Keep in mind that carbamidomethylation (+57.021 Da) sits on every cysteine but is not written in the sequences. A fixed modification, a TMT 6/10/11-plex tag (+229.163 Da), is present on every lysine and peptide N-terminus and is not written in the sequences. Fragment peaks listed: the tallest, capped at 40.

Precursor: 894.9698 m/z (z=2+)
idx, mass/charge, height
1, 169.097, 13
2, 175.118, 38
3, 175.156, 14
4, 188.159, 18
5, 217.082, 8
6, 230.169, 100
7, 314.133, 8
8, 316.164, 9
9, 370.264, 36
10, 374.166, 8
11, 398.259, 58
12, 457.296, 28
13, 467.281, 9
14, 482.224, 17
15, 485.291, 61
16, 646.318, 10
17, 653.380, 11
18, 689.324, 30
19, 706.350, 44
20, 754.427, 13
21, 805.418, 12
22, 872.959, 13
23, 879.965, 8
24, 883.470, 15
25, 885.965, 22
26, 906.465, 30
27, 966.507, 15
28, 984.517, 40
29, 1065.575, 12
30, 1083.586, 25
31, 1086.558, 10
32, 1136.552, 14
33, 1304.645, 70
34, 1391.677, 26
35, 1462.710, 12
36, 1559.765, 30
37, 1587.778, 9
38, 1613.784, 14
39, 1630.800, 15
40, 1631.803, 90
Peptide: PASPATETVPAFSER
Confidence: 0.99
Molecular formula: C76[13C]4H126N19[15N]O26
Calculated mass: 1787.9257 Da
Precursor error: -0.3 ppm
Matched intensity: 75%
Bond coverage: 9 of 14
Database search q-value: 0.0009
Protein match: Staphylococcal nuclease domain-containing protein 1 (Snd1, Q78PY7)
Location: 424-438
Peak identities: 175.118 y1, 706.350 y6, 805.418 y7, 906.465 y8, 1136.552 y10, 1304.645 y12, 1391.677 y13, 1462.710 y14, 398.259 b2, 485.291 b3, 653.380 b5, 754.427 b6, 883.470 b7, 984.517 b8, 1083.586 b9, 374.166 y3-17, 689.324 y6-17, 467.281 b3-18, 966.507 b8-18, 1065.575 b9-18, 370.264 a2, 457.296 a3, 885.965 precursor-18^2, 169.097 int. PA, 217.082 int. SE, 316.164 int. PAF, 230.169 intact tag

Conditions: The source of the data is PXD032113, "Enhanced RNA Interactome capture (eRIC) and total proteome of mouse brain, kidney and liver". The sample was prepared from Mus musculus. The protease used was trypsin. Run on Orbitrap Fusion Lumos.